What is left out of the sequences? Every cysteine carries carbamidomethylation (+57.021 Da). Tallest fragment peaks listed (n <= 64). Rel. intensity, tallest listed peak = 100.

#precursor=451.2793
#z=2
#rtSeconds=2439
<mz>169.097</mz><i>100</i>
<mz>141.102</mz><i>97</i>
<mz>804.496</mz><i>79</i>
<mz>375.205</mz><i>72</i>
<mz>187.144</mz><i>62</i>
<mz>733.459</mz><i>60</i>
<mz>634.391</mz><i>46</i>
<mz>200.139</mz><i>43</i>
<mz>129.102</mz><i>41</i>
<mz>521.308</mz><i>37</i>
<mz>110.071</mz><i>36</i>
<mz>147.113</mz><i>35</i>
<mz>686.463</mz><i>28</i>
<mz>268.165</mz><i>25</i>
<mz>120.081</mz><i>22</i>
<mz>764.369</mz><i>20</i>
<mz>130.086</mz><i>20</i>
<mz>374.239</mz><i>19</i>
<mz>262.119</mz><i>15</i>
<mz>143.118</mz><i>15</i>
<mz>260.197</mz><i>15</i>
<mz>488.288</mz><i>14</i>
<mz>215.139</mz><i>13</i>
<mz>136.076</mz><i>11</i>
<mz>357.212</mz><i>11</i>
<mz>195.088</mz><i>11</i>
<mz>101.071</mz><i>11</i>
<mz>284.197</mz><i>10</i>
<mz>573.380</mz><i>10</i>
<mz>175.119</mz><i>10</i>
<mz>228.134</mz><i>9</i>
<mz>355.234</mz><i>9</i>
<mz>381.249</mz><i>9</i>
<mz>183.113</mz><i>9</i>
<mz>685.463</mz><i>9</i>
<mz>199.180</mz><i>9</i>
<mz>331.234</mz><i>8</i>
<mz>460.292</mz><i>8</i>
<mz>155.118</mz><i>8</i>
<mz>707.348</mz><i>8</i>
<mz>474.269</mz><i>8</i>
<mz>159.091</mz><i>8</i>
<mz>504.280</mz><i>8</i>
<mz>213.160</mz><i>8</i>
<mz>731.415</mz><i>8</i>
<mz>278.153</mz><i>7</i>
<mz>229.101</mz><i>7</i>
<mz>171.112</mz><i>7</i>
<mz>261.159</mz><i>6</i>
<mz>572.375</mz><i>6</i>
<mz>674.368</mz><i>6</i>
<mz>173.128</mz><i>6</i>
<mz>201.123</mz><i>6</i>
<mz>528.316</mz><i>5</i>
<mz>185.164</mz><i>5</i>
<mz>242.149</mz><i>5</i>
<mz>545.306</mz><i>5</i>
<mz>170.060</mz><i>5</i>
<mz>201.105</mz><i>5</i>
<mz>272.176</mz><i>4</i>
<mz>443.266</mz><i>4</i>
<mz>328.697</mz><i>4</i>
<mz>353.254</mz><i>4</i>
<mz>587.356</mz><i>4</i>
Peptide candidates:
- PAVLFNLK (99%)
Modifications: none
Calculated monoisotopic mass: 900.5433 Da
Measured neutral mass: 900.544 Da
Order taken from the database: none
Explained peaks: 147.113 -> y1 +K | 260.197 -> y2 +L | 374.239 -> y3 +N | 521.308 -> y4 +F | 261.159 -> y4++ | 634.391 -> y5 +L | 733.459 -> y6 +V | 804.496 -> y7 +A | 169.097 -> b2 +PA | 268.165 -> b3 +V | 381.249 -> b4 +L | 528.316 -> b5 +F | 129.102 -> y1-H2O | 130.086 -> y1-NH3 | 357.212 -> y3-NH3 | 504.280 -> y4-NH3 | 141.102 -> a2 | 353.254 -> a4 | 143.118 -> internal-AV-CO | 171.112 -> internal-AV | 185.164 -> internal-VL-CO | 200.139 -> internal-NL-CO | 213.160 -> internal-VL | 228.134 -> internal-NL | 262.119 -> internal-FN | 284.197 -> internal-AVL | 375.205 -> internal-LFN | 474.269 -> internal-VLFN | 488.288 -> internal-LFNL | 120.081 -> imm. F

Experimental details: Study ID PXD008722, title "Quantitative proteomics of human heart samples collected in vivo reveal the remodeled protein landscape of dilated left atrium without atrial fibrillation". Source organism: Homo sapiens. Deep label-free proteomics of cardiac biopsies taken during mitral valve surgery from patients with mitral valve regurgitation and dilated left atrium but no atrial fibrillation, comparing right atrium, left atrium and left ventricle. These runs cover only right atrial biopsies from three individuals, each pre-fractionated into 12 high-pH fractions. The sample: material: right atrium biopsy; clinical group: mitral valve regurgitation; fraction: 6. Cleavage enzyme: trypsin. Spectra from Q Exactive, fragmentation method HCD.